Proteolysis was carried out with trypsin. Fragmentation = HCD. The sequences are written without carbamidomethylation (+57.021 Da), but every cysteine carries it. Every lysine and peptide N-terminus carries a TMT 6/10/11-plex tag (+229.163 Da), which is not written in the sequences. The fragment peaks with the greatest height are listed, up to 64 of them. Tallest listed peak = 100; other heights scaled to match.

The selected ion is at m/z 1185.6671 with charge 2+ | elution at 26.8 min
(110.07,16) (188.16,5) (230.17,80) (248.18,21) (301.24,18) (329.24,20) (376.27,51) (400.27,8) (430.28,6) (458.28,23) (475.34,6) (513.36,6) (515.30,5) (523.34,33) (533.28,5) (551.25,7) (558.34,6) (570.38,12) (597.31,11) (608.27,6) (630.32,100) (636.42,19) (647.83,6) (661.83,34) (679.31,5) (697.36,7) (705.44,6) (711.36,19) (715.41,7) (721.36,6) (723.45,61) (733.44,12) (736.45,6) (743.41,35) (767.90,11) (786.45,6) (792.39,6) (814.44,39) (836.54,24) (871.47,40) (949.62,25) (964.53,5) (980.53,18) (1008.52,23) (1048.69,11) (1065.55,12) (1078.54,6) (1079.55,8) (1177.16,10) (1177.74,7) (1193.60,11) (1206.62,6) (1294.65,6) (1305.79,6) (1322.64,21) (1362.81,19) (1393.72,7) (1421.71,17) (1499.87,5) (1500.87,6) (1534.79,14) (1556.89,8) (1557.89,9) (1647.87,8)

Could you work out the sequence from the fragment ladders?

The precursor is at m/z 1185.6671, its charge is 2+, and its neutral mass is 2369.320 Da.

y series from the C-terminal end, starting value H2O + H+ (19.018):
y1 376.27: +357.25 = K(+229.16)
y2 523.34: +147.07 = F
y3 636.42: +113.08 = L/I
y4 723.45: +87.03 = S
y5 836.54: +113.09 = L/I
y6 949.62: +113.08 = L/I
y7 1048.69: +99.07 = V
y9 1305.79: +257.10 = a gap that may be A + W, or C(+57.02) + P, or E + Q (this step gives no order)
y10 1362.81: +57.02 = G
y11 1499.87: +137.06 = H
y12 1556.89: +57.02 = G
The last y ion falls 813.44 short of MH+, which corresponds to a stretch of undetermined residues

b ladder, read from the N-terminal end, beginning with a proton (1.007):
b1 329.24: +328.23 = V with the terminal +229.16
b2 458.28: +129.04 = E
b3 515.30: +57.02 = G
b4 630.32: +115.02 = D
b5 743.41: +113.09 = L/I
b6 814.44: +71.03 = A
b7 871.47: +57.03 = G
b8 1008.52: +137.05 = H
b9 1065.55: +57.03 = G
b10 1193.60: +128.05 = Q
b11 1322.64: +129.04 = E
b12 1421.71: +99.07 = V
b13 1534.79: +113.08 = L/I
b14 1647.87: +113.08 = L/I

So the match is VEGDLAGHGQEVLISLFK, and its mass works out to 2369.336 Da. The steps do not tell L from I, so the letters chosen there are not shown by the ladders.

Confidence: 99%
Fragment assignments: [(630.32, "b4"), (230.17, "whole tag"), (723.45, "y4"), (376.27, "y1"), (871.47, "b7"), (814.44, "b6"), (743.41, "b5"), (661.83, "b11^2"), (523.34, "y2"), (949.62, "y6"), (836.54, "y5"), (1008.52, "b8"), (458.28, "b2"), (1322.64, "b11"), (329.24, "b1"), (1362.81, "y10"), (711.36, "b12^2"), (636.42, "y3"), (980.53, "a8"), (301.24, "a1"), (1421.71, "b12"), (110.07, "immonium H"), (1534.79, "b13"), (1065.55, "b9"), (1048.69, "y7"), (597.31, "b10^2"), (1193.60, "b10"), (767.90, "b13^2"), (1177.16, "precursor-NH3^2"), (1557.89, "y12 13C"), (1556.89, "y12"), (1647.87, "b14"), (715.41, "a5"), (1393.72, "a12"), (430.28, "a2"), (1500.87, "y11 13C"), (786.45, "a6"), (1294.65, "a11"), (705.44, "y4-H2O"), (1305.79, "y9"), (1499.87, "y11"), (515.30, "b3"), (533.28, "b9^2")]